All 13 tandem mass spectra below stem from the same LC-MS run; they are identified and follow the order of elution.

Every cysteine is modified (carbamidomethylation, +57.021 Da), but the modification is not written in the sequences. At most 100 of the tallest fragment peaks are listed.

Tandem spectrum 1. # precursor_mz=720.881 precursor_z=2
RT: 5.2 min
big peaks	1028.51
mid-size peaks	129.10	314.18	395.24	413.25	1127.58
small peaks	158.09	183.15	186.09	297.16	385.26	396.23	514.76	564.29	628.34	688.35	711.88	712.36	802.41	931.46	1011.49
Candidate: NAKVPEKQEQNR
Match confidence: strong
Mods: none
Molecular formula: C59H101N21O21
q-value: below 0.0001
Protein: Putative odorant binding protein 9 (OBP09, G8B1L4)
Protein positions: 49-60
Observed mass: 1439.747 Da
Interpreted peaks: 1028.51 y8+, 413.25 b4+, 1127.58 y9+, 314.18 b3+, 395.24 b4-H2O+, 396.23 b4-NH3+, 712.36 precursor-NH3++, 297.16 b3-NH3+, 514.76 y8++, 628.34 y10++, 186.09 b2+, 1011.49 y8-NH3+, 158.09 a2+, 564.29 y9++, 931.46 y7+, 385.26 a4+, 711.88 precursor-H2O++

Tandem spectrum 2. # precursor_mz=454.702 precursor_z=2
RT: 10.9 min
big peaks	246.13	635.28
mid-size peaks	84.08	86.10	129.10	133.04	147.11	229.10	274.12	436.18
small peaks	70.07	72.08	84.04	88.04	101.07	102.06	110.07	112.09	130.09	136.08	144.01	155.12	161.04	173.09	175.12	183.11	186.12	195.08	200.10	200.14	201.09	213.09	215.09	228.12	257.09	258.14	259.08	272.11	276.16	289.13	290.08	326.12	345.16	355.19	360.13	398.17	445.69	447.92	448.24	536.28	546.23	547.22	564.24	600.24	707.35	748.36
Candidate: CIAQCEK
Match confidence: very strong
Mods: only the fixed ones
Molecular formula: C35H61N11O13S2
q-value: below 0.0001
Protein: Stress-induced-phosphoprotein 1 (100119701, A0A7M7G5E0)
Protein positions: 287-293
Observed mass: 907.389 Da
Interpreted peaks: 246.13 a2+, 635.28 y5+, 129.10 y1-H2O+, 86.10 imm. L/I, 133.04 a1+, 436.18 y3+, 84.08 imm. K-NH3, 274.12 b2+, 147.11 y1+, 547.22 y4-NH3+, 445.69 precursor-H2O++, 564.24 y4+, 200.10 internal-AQ, 130.09 y1-NH3+, 360.13 internal-AQC, 276.16 y2+, 546.23 y4-H2O+, 345.16 b3+, 258.14 y2-H2O+, 84.04 imm. E-H2O, 101.07 imm. Q, 748.36 y6+, 290.08 internal-CE, 102.06 imm. E

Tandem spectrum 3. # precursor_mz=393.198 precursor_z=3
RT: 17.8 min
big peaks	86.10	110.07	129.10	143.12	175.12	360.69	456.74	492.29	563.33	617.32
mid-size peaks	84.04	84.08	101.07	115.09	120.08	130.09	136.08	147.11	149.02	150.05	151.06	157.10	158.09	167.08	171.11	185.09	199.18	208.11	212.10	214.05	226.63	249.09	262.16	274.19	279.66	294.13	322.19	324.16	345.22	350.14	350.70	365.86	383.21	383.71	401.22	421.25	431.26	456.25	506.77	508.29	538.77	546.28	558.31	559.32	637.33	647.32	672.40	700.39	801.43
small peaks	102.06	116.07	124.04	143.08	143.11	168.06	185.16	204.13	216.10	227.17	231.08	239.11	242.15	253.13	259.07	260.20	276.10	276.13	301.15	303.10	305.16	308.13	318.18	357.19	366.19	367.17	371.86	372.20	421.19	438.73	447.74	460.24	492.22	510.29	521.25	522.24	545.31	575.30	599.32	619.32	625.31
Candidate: TM(ox)QTHAAVFR
Match confidence: very strong
Mods: oxidation on M2
Molecular formula: C50H80N16O15S
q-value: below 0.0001
Protein: Succinate dehydrogenase [ubiquinone] flavoprotein subunit, mitochondrial (100119074, A0A7M6UDF0)
Protein positions: 515-524
Observed mass: 1176.572 Da
Interpreted peaks: 563.33 y5+, 175.12 y1+, 492.29 y4+, 456.74 y8-NH3++, 110.07 imm. H, 421.25 y3+, 84.04 imm. Q-NH3, 350.70 y6++, 120.08 imm. F, 700.39 y6+, 456.25 y8-H2O++, 249.09 b2+, 322.19 y2+, 538.77 y9++, 185.09 b2-CH4SO+, 506.77 y9-CH4SO++, 801.43 y7+, 401.22 y7++, 101.07 imm. Q, 158.09 y1-NH3+, 305.16 y2-NH3+, 372.20 precursor-CH4SO+++ 13C, 371.86 precursor-CH4SO+++, 231.08 b2-H2O+, 242.15 internal-AAV, 308.13 b5++, 367.17 internal-QTH

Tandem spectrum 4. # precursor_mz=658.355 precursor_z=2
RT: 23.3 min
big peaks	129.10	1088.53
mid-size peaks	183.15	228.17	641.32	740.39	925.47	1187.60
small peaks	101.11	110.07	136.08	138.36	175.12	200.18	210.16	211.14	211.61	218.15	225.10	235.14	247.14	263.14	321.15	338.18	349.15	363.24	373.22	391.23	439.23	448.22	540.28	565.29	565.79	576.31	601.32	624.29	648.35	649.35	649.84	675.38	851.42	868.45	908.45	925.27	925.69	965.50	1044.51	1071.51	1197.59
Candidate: KVYGQVTTTYR
Match confidence: very strong
Mods: none
Molecular formula: C59H94N16O18
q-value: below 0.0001
Protein: Phosrestin-1 (A0A7M7GE38)
Protein positions: 59-69
Observed mass: 1314.695 Da
Interpreted peaks: 1088.53 y9+, 925.47 y8+, 1187.60 y10+, 641.32 y5+, 740.39 y6+, 228.17 b2+, 649.84 precursor-NH3++, 868.45 y7+, 210.16 b2-H2O+, 101.11 a1+, 175.12 y1+, 136.08 imm. Y, 349.15 internal-YGQ, 391.23 b3+, 211.14 b2-NH3+, 373.22 b3-H2O+, 540.28 y4+, 1071.51 y9-NH3+, 200.18 a2+, 649.35 precursor-H2O++, 675.38 b6+, 363.24 a3+, 439.23 y3+, 338.18 y2+, 448.22 internal-VYGQ, 851.42 y7-NH3+, 235.14 internal-VY-CO, 576.31 b5+, 321.15 y2-NH3+, 263.14 internal-VY, 908.45 y8-NH3+, 624.29 y5-NH3+

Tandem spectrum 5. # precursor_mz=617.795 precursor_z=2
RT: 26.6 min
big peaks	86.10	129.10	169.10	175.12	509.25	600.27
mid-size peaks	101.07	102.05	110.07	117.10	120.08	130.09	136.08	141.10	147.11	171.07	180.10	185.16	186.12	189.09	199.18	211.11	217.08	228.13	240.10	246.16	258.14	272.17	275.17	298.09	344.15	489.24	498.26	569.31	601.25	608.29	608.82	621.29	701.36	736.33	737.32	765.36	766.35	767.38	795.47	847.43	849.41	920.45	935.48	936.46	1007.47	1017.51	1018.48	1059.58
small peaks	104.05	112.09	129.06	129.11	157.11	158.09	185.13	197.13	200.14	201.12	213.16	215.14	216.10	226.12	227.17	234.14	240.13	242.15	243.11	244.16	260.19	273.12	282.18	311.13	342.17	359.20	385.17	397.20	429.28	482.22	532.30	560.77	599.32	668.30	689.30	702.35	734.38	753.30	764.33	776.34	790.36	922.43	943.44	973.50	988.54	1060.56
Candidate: TDPAIDSCVQK isolated at M+1
Match confidence: strong
Mods: only the fixed ones
Molecular formula: C50H84N14O20S
Observed mass: 1233.575 Da (M+1 peak)
Interpreted peaks: 129.10 y1-H2O+, 509.25 y9++, 86.10 imm. L/I, 849.41 y7+, 147.11 y1+, 736.33 y6+, 920.45 y8+, 1017.51 y9+, 101.07 imm. Q, 217.08 b2+, 189.09 a2+, 130.09 y1-NH3+, 498.26 b5+, 258.14 y2-NH3+, 275.17 y2+, 608.29 precursor-H2O++, 385.17 b4+

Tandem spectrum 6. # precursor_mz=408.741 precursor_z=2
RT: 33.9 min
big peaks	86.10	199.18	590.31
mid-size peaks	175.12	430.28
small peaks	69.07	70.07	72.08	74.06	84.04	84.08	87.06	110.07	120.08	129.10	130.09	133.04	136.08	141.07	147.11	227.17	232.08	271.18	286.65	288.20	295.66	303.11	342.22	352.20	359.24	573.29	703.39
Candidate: IICAALR
Match confidence: very strong
Mods: only the fixed ones
Molecular formula: C35H65N11O9S
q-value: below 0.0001
Protein: Cytochrome c oxidase subunit 5A, mitochondrial (100114682, A0A7M6W8F7)
Protein positions: 77-83
Observed mass: 815.467 Da
Interpreted peaks: 86.10 imm. L/I, 199.18 a2+, 590.31 y5+, 430.28 y4+, 175.12 y1+, 227.17 b2+, 133.04 imm. C(cam), 703.39 y6+, 303.11 internal-CAA, 295.66 y5++, 359.24 y3+, 288.20 y2+, 352.20 y6++, 271.18 y2-NH3+, 342.22 y3-NH3+, 232.08 internal-CA

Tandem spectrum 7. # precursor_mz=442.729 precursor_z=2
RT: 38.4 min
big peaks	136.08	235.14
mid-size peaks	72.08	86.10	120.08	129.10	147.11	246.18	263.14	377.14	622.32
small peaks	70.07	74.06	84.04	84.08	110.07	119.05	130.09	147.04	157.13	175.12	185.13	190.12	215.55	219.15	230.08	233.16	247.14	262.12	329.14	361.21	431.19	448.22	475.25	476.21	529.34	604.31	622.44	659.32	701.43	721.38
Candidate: YVFNDVK
Match confidence: very strong
Mods: none
Molecular formula: C42H61N9O12
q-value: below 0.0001
Protein: Apolipophorins (100120378, A0A7M7G5E8)
Protein positions: 1139-1145
Observed mass: 883.443 Da
Interpreted peaks: 136.08 imm. Y, 235.14 a2+, 622.32 y5+, 377.14 internal-FND, 246.18 y2+, 72.08 imm. V, 120.08 imm. F, 129.10 y1-H2O+, 263.14 b2+, 147.11 y1+, 476.21 internal-VFND, 475.25 y4+, 721.38 y6+, 84.08 imm. K-NH3, 361.21 y3+, 130.09 y1-NH3+, 262.12 internal-FN, 219.15 internal-VF-CO, 230.08 internal-ND, 329.14 internal-NDV, 247.14 internal-VF, 604.31 y5-H2O+

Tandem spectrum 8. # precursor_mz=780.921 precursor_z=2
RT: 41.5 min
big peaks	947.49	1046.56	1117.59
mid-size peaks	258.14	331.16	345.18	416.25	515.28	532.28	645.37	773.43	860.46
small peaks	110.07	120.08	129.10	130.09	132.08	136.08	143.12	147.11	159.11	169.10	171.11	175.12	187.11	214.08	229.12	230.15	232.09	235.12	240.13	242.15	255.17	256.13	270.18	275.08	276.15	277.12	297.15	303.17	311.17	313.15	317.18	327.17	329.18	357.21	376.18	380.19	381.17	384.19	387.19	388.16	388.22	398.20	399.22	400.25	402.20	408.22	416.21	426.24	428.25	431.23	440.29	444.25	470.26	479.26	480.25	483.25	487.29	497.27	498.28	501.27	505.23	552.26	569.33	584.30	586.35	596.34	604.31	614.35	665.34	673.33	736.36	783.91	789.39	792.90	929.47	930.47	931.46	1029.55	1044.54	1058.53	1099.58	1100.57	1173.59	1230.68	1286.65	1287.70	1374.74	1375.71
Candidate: VSSGIAVSSQITQQR
Match confidence: very strong
Mods: none
Molecular formula: C64H113N21O24
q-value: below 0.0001
Protein: Cytochrome b-c1 complex subunit Rieske, mitochondrial (100114128, A0A7M6UG90)
Protein positions: 65-79
Observed mass: 1559.827 Da
Interpreted peaks: 947.49 y8+, 1117.59 y10+, 1046.56 y9+, 860.46 y7+, 532.28 y4+, 515.28 b6+, 345.18 internal-SSGI, 645.37 y5+, 416.25 a5+, 258.14 internal-SGI, 331.16 b4+, 773.43 y6+, 497.27 b6-H2O+, 444.25 b5+, 175.12 y1+, 313.15 b4-H2O+, 431.23 y3+, 487.29 a6+, 329.18 internal-SQI, 303.17 y2+, 1287.70 y12+, 187.11 b2+, 930.47 y8-NH3+, 614.35 b7+, 402.20 internal-VSSQ, 1230.68 y11+, 426.24 b5-H2O+, 256.13 b3-H2O+, 242.15 internal-QI, 1374.74 y13+, 232.09 internal-SSG, 171.11 internal-GI, 240.13 internal-SGI-H2O, 159.11 a2+, 1100.57 y10-NH3+, 143.12 internal-GI-CO, 1029.55 b11+, 586.35 a7+, 929.47 y8-H2O+, 311.17 internal-SQI-H2O, 596.34 b7-H2O+, 214.08 internal-SSG-H2O, 1099.58 y10-H2O+, 169.10 b2-H2O+

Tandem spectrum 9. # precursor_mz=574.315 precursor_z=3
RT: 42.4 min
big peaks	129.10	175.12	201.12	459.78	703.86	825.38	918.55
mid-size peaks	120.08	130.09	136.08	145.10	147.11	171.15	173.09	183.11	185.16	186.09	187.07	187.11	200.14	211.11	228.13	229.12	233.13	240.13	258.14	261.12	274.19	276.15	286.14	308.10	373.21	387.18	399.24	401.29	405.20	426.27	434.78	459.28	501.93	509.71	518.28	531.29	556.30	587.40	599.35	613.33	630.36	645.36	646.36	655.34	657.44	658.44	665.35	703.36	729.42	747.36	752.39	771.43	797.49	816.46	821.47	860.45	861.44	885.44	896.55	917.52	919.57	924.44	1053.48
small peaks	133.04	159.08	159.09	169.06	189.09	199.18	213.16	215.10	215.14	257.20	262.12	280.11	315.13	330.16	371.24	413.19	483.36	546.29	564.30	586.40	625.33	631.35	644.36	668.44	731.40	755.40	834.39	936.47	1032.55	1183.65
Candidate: KKLIGQEVCFIEEK
Match confidence: very strong
Mods: only the fixed ones
Molecular formula: C77H129N19O23S
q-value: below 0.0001
Observed mass: 1719.923 Da
Interpreted peaks: 825.38 y6+, 129.10 b2++, 120.08 imm. F, 147.11 y1+, 665.35 y5+, 797.49 b7+, 518.28 y4+, 258.14 y2-H2O+, 387.18 y3-H2O+, 924.44 y7+, 130.09 y1-NH3+, 276.15 y2+, 405.20 y3+, 1053.48 y8+, 896.55 b8+, 399.24 b7++, 483.36 b4+, 133.04 imm. C(cam), 315.13 internal-GQE, 413.19 y6++, 257.20 b2+, 668.44 b6+

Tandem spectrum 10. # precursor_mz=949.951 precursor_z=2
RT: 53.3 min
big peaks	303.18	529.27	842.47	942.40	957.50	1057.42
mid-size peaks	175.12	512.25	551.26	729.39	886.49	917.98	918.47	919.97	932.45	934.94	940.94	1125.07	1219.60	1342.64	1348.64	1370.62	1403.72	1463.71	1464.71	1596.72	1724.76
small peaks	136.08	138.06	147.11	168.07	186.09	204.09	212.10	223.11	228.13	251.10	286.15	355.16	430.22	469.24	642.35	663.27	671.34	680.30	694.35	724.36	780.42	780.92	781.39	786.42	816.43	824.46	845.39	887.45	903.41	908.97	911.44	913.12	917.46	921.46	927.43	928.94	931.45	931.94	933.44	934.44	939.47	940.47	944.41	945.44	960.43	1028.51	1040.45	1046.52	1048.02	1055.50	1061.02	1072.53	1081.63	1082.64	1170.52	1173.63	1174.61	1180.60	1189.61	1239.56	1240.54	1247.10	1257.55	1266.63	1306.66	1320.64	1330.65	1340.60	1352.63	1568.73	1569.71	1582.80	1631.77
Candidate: SYSGREFDDLSIPEQR
Match confidence: very strong
Mods: none
Molecular formula: C81H123N23O30
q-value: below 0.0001
Protein: Calcium-transporting ATPase (100113791, A0A7M7T782)
Protein positions: 652-667
Observed mass: 1897.887 Da
Interpreted peaks: 1057.42 b9+, 842.47 y7+, 942.40 b8+, 957.50 y8+, 303.18 y2+, 529.27 y4+, 1596.72 b14+, 940.94 precursor-H2O++, 512.25 y4-NH3+, 1370.62 b12+, 175.12 y1+, 1342.64 a12+, 1219.60 y10+, 1724.76 b15+, 729.39 y6+, 1348.64 y11+, 551.26 b5+, 286.15 y2-NH3+, 1257.55 b11+, 680.30 b6+, 642.35 y5+, 1072.53 y9+, 223.11 a2+, 940.47 y8-NH3+, 136.08 imm. Y, 355.16 internal-PEQ, 251.10 b2+, 781.39 y13++, 1631.77 y14-NH3+, 824.46 y7-H2O+, 1055.50 y9-NH3+, 663.27 b6-NH3+

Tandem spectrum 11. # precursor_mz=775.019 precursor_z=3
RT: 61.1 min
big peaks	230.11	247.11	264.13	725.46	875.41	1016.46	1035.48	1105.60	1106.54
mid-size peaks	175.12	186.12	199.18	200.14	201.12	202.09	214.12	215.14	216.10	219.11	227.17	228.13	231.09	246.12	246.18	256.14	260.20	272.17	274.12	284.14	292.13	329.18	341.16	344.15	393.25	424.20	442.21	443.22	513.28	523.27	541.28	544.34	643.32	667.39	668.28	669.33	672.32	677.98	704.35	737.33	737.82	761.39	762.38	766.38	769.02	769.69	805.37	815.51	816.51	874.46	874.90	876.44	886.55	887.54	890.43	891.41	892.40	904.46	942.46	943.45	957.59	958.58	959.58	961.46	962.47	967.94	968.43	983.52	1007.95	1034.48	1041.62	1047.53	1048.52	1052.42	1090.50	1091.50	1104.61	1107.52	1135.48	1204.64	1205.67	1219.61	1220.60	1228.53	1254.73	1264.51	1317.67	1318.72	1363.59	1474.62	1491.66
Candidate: QYPWGTVQVENESHCDFVK
Match confidence: very strong
Mods: only the fixed ones
Molecular formula: C103H147N27O33S
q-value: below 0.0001
Protein: Septin (A0A7M7Q455)
Protein positions: 256-274
Observed mass: 2322.035 Da
Interpreted peaks: 264.13 a2+, 1016.46 y17++, 874.90 y15++, 1264.51 y10+, 892.40 y7+, 1135.48 y9+, 274.12 b2-H2O+, 677.98 y17+++, 967.94 y16++, 1363.59 y11+, 292.13 b2+, 1007.95 y17-NH3++, 942.46 b8-H2O+, 669.33 internal-PWGTVQ, 1491.66 y12+, 805.37 y6+, 246.18 y2+, 393.25 y3+, 541.28 internal-PWGTV, 1474.62 y12-NH3+, 341.16 internal-PWG, 769.02 precursor-H2O+++, 737.82 y12-NH3++, 442.21 internal-PWGT, 737.33 y12-H2O++
Probable second peptide in the scan: SGALLACGIVNCGVR [z=2] - 175.12 y1+, 216.10 b3+, 329.18 b4+, 704.35 y6+, 874.46 y8+, 1034.48 y9+

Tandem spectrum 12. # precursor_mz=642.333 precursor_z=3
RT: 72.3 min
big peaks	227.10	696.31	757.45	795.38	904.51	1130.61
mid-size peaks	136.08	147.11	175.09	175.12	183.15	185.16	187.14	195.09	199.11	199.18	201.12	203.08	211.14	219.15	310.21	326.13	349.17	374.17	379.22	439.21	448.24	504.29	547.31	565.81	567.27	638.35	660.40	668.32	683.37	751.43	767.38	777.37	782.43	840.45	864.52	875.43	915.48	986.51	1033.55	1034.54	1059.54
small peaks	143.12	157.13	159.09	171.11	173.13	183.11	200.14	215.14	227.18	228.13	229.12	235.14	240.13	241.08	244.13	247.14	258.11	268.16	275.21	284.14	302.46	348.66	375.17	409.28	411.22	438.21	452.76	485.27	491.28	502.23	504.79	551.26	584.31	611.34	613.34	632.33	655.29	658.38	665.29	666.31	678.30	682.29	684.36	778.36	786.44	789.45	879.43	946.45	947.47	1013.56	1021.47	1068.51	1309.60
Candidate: GHMIQEVPEFPLVVSDK
Match confidence: very strong
Mods: none
Molecular formula: C87H137N21O26S
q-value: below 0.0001
Protein: Large ribosomal subunit protein uL4 C-terminal domain-containing protein (100114585, A0A7M7G9F4)
Protein positions: 143-159
Observed mass: 1923.977 Da
Interpreted peaks: 757.45 y7+, 696.31 b6+, 1130.61 y10+, 227.10 internal-PE, 904.51 y8+, 795.38 b7+, 565.81 y10++, 326.13 b3+, 199.11 internal-PE-CO, 439.21 b4+, 374.17 internal-PEF, 567.27 b5+, 547.31 y5+, 448.24 y4+, 147.11 y1+, 1033.55 y9+, 349.17 y3+, 195.09 b2+, 379.22 y7++, 211.14 internal-PL, 183.15 internal-PL-CO, 767.38 a7+, 310.21 internal-PLV, 668.32 a6+, 175.09 y3++, 201.12 internal-EV-CO, 683.37 internal-PEFPLV, 777.37 b7-H2O+, 678.30 b6-H2O+, 411.22 a4+, 1021.47 b9+, 258.11 internal-QE, 348.66 b6++, 452.76 y8++, 284.14 b5++, 438.21 b8-NH3++, 229.12 internal-EV, 409.28 internal-PLVV, 778.36 b7-NH3+, 611.34 internal-PLVVSD, 502.23 b9-H2O++, 244.13 y2-H2O+

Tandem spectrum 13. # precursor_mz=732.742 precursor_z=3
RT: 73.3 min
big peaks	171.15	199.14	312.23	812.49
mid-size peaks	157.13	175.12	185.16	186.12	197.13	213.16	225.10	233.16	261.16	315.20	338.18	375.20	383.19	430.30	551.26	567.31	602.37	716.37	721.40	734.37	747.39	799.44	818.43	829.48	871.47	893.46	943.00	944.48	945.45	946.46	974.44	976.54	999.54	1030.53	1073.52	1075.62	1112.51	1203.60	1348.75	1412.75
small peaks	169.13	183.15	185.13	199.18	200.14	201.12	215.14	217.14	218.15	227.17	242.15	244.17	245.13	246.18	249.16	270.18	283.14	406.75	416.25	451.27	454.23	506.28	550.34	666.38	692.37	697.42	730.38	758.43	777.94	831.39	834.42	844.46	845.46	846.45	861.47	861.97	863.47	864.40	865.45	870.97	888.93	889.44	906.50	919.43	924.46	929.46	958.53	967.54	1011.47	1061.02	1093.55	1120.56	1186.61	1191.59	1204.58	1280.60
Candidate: VVLVGMGKPEM(ox)NIPLGDALVK
Match confidence: strong
Mods: oxidation on M11
Molecular formula: C98H170N24O28S2
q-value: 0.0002
Observed mass: 2195.204 Da
Interpreted peaks: 812.49 y8+, 199.14 b2+, 171.15 a2+, 312.23 b3+, 893.46 y17++, 1412.75 y13+, 999.54 y19++, 943.00 y18++, 430.30 y4+, 1348.75 y13-CH4SO+, 383.19 internal-PLGD, 567.31 internal-PLGDAL, 799.44 y15++, 406.75 y8++, 246.18 y2+, 697.42 y7-H2O+, 270.18 internal-LVG, 967.54 y19-CH4SO++, 454.23 internal-PLGDA

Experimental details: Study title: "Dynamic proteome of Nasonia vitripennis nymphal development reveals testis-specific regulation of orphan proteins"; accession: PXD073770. Sampled organism(s): Nasonia vitripennis. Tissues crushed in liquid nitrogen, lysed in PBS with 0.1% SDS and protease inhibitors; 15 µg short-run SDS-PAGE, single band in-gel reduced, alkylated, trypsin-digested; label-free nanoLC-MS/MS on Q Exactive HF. Digestion: trypsin. Note that the instrument was Q Exactive HF.